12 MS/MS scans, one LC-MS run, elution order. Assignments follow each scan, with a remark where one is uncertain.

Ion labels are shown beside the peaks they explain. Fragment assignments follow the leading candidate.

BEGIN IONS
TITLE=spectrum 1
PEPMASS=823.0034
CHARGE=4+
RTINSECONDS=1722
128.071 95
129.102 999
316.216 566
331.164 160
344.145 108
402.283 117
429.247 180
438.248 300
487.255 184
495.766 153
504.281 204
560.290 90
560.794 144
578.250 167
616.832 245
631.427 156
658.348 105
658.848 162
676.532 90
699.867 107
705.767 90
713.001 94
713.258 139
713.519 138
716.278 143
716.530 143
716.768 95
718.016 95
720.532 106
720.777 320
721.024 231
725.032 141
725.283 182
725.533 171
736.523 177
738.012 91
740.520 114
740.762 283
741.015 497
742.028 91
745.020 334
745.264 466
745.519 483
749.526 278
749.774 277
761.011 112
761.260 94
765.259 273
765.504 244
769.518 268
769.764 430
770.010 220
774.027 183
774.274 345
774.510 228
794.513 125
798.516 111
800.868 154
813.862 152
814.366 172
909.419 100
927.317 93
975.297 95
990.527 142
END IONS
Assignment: unassigned

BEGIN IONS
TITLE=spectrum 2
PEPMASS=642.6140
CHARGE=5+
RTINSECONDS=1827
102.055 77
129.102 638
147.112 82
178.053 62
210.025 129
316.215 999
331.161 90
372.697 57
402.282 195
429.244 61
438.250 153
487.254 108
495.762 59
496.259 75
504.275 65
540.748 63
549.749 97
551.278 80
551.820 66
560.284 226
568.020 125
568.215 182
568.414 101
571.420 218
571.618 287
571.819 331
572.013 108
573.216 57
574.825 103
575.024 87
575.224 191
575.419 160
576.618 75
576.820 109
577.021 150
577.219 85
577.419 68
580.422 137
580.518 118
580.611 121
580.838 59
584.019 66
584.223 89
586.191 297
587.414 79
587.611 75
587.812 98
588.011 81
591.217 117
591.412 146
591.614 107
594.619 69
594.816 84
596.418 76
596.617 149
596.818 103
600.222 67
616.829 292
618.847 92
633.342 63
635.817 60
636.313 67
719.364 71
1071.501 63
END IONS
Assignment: no confident match

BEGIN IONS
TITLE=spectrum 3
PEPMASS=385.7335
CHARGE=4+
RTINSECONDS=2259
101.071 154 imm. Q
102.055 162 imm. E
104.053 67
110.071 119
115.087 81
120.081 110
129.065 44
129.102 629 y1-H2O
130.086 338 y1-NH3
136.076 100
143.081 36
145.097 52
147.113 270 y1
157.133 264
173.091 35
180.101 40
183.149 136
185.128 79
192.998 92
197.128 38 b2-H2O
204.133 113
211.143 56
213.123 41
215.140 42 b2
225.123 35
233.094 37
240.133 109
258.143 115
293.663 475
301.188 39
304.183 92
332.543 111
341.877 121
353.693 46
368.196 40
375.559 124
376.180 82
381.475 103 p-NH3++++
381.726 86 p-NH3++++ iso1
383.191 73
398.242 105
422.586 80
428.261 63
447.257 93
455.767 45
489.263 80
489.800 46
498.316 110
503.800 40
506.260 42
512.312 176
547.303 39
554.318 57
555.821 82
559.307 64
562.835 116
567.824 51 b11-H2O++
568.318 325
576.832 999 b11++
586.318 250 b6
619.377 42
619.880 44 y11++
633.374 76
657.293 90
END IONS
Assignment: LTSNGLPVELKQLK
Match confidence: outside chance

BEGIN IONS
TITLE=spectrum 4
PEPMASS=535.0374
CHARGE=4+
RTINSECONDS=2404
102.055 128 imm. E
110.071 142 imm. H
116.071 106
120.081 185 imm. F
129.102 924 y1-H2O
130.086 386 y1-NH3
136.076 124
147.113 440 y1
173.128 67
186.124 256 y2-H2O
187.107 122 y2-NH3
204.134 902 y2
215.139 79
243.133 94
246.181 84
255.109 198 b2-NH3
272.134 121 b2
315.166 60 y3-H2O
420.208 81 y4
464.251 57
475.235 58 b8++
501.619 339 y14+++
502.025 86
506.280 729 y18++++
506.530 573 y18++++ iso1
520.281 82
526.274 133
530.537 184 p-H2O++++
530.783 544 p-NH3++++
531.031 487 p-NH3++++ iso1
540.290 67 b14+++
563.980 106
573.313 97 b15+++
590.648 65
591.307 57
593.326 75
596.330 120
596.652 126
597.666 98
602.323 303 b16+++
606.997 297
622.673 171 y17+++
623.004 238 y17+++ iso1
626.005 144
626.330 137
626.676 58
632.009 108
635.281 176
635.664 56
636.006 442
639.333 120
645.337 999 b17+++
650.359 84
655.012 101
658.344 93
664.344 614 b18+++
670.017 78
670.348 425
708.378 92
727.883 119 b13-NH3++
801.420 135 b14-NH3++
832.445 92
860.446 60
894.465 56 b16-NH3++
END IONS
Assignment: DRPHEGTRPVRAVFVSEGK
Match confidence: probable
Formula: C92H149N31O28
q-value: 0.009
Protein match: Coronin-1A (CORO1A, P31146)
Residues whose order the peaks leave open: P3-E5, G6-R8, P9-F14

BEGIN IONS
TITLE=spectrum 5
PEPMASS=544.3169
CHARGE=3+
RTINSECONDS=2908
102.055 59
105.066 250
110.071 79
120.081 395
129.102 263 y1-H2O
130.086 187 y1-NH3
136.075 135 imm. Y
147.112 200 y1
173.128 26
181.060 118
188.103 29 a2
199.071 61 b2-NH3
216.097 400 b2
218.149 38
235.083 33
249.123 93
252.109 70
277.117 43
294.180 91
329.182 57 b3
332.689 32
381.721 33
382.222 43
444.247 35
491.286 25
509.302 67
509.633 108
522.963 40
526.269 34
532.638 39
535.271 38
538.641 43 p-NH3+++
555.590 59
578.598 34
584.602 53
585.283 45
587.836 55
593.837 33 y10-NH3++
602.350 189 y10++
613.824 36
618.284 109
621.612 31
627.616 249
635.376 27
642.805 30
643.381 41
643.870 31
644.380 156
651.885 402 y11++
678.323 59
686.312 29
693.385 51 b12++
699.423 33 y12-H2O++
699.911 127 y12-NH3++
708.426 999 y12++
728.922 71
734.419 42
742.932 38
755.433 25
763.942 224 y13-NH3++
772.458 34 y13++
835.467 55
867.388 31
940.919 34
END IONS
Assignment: SQLVYQSRRGPLVK
Match confidence: probable
Formula: C72H123N23O20
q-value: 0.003
Protein match: Galectin-3-binding protein (LGALS3BP, Q08380)
Residues whose order the peaks leave open: Y5-L12

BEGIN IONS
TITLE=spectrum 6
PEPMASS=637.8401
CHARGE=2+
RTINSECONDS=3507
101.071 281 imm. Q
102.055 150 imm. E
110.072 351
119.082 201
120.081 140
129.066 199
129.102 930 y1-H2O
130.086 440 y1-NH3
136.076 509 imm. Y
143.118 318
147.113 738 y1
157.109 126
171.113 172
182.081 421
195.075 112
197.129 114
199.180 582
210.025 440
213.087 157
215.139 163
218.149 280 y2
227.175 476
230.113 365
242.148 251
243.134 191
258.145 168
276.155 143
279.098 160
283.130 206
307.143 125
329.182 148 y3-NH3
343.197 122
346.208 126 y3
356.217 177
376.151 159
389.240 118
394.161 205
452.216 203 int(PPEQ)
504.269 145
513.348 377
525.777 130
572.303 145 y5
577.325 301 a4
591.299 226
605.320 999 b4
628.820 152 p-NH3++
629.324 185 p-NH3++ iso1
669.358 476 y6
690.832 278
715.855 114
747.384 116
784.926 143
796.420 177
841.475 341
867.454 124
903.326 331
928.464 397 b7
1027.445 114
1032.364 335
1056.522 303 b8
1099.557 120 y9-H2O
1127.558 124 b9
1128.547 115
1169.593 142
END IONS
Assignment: RWYVPPEQAK at M+1
Match confidence: favoured

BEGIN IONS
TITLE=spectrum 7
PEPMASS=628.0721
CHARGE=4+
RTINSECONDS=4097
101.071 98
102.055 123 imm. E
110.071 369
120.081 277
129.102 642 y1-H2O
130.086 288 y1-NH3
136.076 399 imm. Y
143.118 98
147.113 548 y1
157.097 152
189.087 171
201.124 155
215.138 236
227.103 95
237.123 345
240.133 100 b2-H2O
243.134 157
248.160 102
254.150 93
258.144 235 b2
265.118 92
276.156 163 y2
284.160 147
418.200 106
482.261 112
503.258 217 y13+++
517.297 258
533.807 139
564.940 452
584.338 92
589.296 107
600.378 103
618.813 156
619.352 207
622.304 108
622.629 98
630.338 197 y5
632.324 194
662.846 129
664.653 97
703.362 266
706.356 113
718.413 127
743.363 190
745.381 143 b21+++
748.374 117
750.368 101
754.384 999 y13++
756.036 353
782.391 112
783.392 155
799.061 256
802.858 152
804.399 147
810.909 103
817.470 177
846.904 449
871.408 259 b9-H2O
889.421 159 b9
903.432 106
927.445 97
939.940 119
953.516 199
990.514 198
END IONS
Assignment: KESTPSTASLPSYDSVTKPEKEK
Match confidence: probable
Formula: C108H177N27O41
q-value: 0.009
Protein match: Sodium channel protein type 8 subunit alpha (SCN8A, Q9UQD0)
Residues whose order the peaks leave open: K1-E2, S3-S9, P11-K18, P19-K21
Another precursor seems to contribute: IETQRDIHQRANDDLADAGLEK, 4+, precursor 627.82. Ions: b2 = 243.134 | y5 = 517.297 | y6 = 632.324 | y7 = 703.362 | b6 = 743.363

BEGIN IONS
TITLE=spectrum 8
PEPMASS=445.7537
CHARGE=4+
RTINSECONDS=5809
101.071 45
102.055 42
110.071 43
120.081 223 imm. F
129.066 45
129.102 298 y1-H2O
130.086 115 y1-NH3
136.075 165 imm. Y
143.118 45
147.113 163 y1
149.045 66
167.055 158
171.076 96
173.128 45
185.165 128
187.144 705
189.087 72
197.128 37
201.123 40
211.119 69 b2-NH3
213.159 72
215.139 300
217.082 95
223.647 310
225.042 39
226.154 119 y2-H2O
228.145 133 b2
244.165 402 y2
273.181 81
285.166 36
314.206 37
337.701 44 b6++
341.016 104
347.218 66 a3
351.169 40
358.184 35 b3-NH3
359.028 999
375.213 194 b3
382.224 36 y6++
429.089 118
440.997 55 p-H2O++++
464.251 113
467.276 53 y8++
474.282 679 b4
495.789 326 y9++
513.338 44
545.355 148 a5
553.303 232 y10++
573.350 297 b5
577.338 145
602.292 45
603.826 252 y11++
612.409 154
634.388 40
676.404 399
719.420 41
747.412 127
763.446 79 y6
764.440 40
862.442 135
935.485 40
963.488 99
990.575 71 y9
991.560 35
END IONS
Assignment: ARFVVTDGGITRVYPK at M+1
Match confidence: probable
Formula: C81H131N23O22
Residues whose order the peaks leave open: A1-R2, G9-I10, T11-Y14

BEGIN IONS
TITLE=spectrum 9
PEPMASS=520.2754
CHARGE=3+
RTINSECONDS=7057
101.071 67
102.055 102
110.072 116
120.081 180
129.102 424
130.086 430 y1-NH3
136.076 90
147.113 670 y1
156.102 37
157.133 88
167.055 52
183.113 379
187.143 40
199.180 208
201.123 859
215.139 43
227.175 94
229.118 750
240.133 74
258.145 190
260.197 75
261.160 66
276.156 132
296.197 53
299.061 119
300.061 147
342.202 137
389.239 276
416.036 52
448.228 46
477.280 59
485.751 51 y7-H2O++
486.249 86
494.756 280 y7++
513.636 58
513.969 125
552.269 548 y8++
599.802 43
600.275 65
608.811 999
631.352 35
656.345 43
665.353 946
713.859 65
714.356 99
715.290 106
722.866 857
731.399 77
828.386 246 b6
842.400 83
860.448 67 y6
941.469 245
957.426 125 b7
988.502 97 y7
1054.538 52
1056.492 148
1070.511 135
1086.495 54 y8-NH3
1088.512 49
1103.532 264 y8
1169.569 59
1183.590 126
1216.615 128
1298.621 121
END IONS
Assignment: RLWDQEERLWK
Match confidence: probable
Formula: C71H107N21O19
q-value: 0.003
Residues whose order the peaks leave open: R1-W3, R8-W10

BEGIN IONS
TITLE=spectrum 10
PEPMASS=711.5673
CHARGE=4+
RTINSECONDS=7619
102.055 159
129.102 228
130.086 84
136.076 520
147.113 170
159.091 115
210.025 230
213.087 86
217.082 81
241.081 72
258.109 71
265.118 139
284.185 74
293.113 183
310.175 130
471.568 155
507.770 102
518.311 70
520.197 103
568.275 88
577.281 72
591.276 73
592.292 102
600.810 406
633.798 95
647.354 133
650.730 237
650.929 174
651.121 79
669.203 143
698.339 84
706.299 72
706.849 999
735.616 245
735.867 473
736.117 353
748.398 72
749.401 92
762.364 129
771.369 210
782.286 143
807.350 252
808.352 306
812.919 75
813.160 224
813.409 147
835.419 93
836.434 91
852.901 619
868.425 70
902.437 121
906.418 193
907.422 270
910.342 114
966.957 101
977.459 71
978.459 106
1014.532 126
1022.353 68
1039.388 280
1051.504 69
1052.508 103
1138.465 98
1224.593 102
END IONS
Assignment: unknown

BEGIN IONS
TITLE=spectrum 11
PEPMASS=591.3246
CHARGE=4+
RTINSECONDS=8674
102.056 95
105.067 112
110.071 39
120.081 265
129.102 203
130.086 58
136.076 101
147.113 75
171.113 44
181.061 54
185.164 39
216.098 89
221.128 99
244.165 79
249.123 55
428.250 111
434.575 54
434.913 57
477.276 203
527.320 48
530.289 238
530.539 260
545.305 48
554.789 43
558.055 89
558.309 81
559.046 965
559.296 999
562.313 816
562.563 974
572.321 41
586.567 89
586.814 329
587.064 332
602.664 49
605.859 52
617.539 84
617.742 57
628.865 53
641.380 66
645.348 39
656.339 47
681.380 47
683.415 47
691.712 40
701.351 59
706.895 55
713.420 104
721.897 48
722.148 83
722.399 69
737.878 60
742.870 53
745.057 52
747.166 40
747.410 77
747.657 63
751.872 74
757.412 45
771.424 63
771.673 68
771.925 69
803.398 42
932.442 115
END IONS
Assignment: none found

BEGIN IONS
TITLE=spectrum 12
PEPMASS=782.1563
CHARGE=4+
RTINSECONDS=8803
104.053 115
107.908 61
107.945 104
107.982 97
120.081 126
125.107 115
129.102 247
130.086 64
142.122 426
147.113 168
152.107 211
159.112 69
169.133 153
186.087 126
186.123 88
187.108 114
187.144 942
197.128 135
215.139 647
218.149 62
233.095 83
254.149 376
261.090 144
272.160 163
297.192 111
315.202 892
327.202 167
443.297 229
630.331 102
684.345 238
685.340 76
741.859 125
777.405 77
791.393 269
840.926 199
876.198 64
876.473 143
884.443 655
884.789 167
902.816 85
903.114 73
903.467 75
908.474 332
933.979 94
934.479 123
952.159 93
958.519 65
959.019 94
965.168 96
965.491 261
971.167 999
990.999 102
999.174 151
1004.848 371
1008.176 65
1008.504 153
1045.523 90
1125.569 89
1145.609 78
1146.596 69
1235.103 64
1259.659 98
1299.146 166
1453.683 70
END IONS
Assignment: unknown

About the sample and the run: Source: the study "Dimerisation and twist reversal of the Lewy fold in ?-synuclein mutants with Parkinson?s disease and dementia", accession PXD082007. Taxonomy: Homo sapiens. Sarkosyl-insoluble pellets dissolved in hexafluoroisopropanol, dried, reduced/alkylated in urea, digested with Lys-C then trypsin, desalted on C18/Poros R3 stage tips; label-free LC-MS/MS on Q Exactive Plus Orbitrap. The sample: material: brain; extract: sarkosyl-insoluble fraction; clinical group: Parkinson's disease; method: label-free LC-MS/MS, Q Exactive Plus. The enzyme used for digestion was trypsin. The spectra were recorded with HCD fragmentation.